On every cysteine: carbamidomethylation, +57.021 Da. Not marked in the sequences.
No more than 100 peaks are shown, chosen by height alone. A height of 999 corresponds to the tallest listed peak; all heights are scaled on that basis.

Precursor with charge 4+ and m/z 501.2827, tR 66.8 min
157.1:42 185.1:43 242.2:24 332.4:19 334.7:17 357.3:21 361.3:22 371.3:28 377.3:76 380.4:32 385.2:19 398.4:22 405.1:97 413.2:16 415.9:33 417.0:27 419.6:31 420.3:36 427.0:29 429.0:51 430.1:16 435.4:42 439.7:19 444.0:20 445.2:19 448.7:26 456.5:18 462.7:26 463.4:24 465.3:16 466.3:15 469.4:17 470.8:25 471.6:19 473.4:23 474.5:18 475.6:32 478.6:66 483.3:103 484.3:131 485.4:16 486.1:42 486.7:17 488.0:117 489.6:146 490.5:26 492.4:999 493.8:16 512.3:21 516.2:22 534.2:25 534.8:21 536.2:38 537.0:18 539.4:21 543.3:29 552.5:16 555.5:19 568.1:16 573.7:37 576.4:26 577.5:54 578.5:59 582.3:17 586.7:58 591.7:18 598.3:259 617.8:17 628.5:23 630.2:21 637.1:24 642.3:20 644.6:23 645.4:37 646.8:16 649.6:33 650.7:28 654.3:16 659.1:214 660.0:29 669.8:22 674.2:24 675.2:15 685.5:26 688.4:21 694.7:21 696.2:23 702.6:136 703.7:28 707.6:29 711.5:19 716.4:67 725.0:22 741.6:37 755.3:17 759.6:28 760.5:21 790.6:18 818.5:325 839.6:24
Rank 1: RVDIPSYSVKPGQTISVR (prob. 98%)
Modifications: none
Calculated mass: 2001.1007 Da
Share of listed intensity explained: 11%
Backbone bonds with an ion: 3 of 17
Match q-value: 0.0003
Protein: Small ribosomal subunit protein uS4 (rpsD, A6QHQ3)
Position in protein: 125-142
Measured neutral mass: 2001.102 Da
Assignments: 361.3 = y3, 371.3 = b3, 484.3 = b4, 659.1 = y12-H2O++, 702.6 = y13-H2O++, 485.4 = b4 M+1

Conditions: The sample was sourced from Staphylococcus aureus subsp. aureus str. Newman. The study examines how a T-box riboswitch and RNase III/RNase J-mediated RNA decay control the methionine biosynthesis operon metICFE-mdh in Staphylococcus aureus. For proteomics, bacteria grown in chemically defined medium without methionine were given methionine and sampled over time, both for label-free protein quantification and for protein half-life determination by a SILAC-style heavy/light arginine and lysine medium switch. Peptides were produced with trypsin as the protease. Fragmented using CID. Fragments were measured at unit resolution, so match them within 0.5 m/z.